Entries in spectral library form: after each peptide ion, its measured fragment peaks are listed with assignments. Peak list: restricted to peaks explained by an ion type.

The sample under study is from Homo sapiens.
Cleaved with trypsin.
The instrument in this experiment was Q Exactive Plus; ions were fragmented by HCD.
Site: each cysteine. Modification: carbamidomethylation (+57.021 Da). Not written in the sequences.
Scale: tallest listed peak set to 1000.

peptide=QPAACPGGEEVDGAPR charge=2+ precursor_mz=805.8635
133.043 : 170 = immonium C(cam),
175.119 : 47 = y1,
208.108 : 75 = b2-H2O,
272.173 : 54 = y2,
280.131 : 79 = b3-NH3,
351.166 : 208 = b4-NH3,
368.192 : 222 = b4,
400.229 : 224 = y4,
511.201 : 85 = b5-NH3,
515.257 : 67 = y5,
528.226 : 57 = b5,
542.255 : 215 = y11^2,
614.328 : 44 = y6,
622.273 : 105 = y12^2,
743.362 : 53 = y7,
796.859 : 1000 = precursor-H2O^2,
929.431 : 72 = y9,
986.447 : 73 = y10,
1065.485 : 64 = y11-H2O,
1083.505 : 957 = y11,
1193.499 : 47 = b12-H2O,
1243.548 : 147 = y12,
1385.590 : 73 = y14
Confidence: 99%

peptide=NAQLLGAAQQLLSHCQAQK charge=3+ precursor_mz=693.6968
110.071 : 229 = immonium H,
129.103 : 452 = y1-H2O,
147.113 : 357 = y1,
158.093 : 520 = a2,
186.088 : 268 = b2,
314.145 : 740 = b3,
427.230 : 264 = b4,
522.297 : 167 = b5-H2O,
634.305 : 168 = y5,
770.388 : 1000 = y14^2,
826.925 : 637 = y15^2,
858.391 : 394 = y7,
883.472 : 422 = y16^2,
947.501 : 240 = y17^2,
971.485 : 312 = y8,
1084.558 : 227 = y9
Confidence: 99%

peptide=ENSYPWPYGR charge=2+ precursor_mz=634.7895
136.076 : 417 = immonium Y,
175.119 : 44 = y1,
202.083 : 51 = int. NS,
226.082 : 86 = b2-H2O,
244.093 : 105 = b2,
256.143 : 70 = int. PW-CO,
261.123 : 29 = int. YP,
284.138 : 54 = int. PW,
313.114 : 170 = b3-H2O,
331.123 : 97 = b3,
388.198 : 71 = y6^2,
475.233 : 42 = y4-NH3,
476.173 : 25 = b4-H2O,
492.257 : 346 = y4,
678.333 : 84 = y5,
758.356 : 26 = y6-NH3,
775.388 : 1000 = y6,
938.450 : 71 = y7,
1025.486 : 132 = y8
Confidence: 99%

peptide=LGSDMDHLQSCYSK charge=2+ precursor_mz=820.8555
110.071 : 247 = immonium H,
129.102 : 1000 = y1-H2O,
136.076 : 401 = immonium Y,
147.112 : 247 = y1,
234.144 : 814 = y2,
511.737 : 233 = y8^2,
512.234 : 235 = y8^2 13C,
557.228 : 230 = y4,
634.769 : 231 = y10^2,
644.272 : 521 = y5,
692.286 : 362 = y11^2,
735.799 : 422 = y12^2,
756.295 : 399 = b7,
764.304 : 417 = y13^2,
772.324 : 621 = y6,
869.379 : 408 = b8,
885.407 : 392 = y7,
997.439 : 424 = b9,
1022.455 : 507 = y8,
1137.488 : 422 = y9
Confidence: 99%